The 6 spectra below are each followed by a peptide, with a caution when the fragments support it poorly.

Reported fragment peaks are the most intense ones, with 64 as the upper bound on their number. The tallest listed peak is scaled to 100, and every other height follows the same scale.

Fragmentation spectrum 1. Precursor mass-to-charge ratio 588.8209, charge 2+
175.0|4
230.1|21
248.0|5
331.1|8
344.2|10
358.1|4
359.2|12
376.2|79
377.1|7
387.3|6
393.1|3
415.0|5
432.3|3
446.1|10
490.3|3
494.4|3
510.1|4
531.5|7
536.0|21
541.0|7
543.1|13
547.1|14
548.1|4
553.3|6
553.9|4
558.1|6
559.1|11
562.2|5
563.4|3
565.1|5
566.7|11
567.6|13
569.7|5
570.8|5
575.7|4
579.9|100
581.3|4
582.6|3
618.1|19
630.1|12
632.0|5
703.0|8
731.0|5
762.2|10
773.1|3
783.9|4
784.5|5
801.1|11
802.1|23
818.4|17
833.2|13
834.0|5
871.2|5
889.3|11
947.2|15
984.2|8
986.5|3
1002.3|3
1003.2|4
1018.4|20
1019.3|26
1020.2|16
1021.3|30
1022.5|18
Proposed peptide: none found

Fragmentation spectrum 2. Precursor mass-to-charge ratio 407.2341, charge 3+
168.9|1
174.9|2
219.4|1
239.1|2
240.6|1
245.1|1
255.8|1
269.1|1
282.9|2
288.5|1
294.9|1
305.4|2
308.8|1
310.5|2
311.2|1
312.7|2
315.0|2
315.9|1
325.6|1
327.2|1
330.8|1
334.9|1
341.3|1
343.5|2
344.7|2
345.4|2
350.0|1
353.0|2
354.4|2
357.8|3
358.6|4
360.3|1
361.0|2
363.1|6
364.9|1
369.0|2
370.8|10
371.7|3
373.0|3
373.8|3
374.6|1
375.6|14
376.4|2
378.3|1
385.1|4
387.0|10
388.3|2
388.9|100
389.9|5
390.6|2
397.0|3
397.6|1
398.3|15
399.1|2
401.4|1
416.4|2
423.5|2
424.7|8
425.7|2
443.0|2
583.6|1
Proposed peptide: unidentified

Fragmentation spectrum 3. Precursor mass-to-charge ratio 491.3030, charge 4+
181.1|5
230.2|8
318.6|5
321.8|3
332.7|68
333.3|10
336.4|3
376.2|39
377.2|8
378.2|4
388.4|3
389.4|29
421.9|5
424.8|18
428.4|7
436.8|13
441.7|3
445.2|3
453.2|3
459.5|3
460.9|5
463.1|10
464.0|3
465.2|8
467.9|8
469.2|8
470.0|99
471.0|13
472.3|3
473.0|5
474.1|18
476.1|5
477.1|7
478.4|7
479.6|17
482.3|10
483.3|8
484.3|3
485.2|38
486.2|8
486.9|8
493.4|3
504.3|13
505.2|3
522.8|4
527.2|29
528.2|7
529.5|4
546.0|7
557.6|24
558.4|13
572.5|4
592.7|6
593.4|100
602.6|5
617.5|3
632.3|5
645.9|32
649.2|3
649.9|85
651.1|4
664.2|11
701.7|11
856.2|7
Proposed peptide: (tmt)-LALHLAEIPNREK(tmt)
ID confidence: 98%
Peak annotations: 332.7 -> b4++, 376.2 -> y1, 377.2 -> y1 isotope, 389.4 -> b5++, 424.8 -> b6++, 436.8 -> y5++, 493.4 -> y6++, 527.2 -> b3, 528.2 -> b3 isotope, 557.6 -> y7++, 593.4 -> y8++, 649.9 -> y9++, 664.2 -> b4

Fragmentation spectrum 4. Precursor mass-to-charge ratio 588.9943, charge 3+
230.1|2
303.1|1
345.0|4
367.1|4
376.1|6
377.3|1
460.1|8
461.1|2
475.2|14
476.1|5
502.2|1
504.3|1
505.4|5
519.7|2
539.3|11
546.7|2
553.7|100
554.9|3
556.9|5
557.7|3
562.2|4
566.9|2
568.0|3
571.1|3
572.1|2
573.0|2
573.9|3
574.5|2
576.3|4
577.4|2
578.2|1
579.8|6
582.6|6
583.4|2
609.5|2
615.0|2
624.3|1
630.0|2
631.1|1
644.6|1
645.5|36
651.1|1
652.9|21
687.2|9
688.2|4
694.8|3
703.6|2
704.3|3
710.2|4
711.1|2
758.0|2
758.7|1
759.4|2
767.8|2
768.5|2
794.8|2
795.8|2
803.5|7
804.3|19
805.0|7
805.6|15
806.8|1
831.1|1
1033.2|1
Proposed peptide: unassigned

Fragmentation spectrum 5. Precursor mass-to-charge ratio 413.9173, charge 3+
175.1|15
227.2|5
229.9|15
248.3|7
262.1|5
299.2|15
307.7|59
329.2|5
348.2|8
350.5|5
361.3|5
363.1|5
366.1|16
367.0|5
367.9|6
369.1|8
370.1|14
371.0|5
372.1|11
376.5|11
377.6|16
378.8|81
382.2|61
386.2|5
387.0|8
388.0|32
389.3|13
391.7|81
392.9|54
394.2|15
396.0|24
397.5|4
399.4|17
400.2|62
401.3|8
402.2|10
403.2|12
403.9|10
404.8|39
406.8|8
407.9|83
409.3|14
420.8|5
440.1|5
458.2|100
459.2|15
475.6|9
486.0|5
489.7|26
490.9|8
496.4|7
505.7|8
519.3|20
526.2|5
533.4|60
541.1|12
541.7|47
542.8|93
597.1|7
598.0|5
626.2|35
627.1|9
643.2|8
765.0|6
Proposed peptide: (tmt)-GLPERPVSR
ID confidence: 95%
Peak annotations: 175.1 -> y1, 229.9 -> y4++, 262.1 -> y2, 307.7 -> y5++, 361.3 -> y3, 372.1 -> y6++ or a2, 382.2 -> b2-H2O, 391.7 -> b5++, 400.2 -> b2, 401.3 -> b2 isotope, 407.9 -> parent-H2O+++, 420.8 -> y7++, 458.2 -> y4, 459.2 -> y4 isotope, 489.7 -> b7++, 533.4 -> b8++, 626.2 -> b4, 627.1 -> b4 isotope

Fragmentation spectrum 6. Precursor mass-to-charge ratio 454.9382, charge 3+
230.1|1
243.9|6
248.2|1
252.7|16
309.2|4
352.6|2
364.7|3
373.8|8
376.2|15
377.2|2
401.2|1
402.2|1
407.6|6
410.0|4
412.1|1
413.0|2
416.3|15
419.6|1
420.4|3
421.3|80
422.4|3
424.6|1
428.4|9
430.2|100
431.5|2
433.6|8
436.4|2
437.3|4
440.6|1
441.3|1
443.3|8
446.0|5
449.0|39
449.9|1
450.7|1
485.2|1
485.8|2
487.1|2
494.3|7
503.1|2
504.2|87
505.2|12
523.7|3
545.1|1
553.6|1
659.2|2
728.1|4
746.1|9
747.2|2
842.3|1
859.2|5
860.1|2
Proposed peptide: (tmt)-ESVNSIQK(tmt)
ID confidence: 90%
Peak annotations: 252.7 -> y2++, 309.2 -> y3++, 352.6 -> y4++, 364.7 -> b5-H2O++, 373.8 -> b5++, 376.2 -> y1, 377.2 -> y1 isotope, 421.3 -> b6-H2O++, 430.2 -> b6++, 446.0 -> b2, 449.0 -> parent-H2O+++, 504.2 -> y2, 505.2 -> y2 isotope, 728.1 -> b5-H2O, 746.1 -> b5, 747.2 -> b5 isotope, 859.2 -> b6, 860.1 -> b6 isotope

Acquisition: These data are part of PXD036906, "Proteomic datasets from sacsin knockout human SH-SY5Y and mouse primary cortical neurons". Source organism: Mus musculus. The proteins were cleaved with trypsin. Fragmented using CID. Fragment tolerance: 0.5 m/z.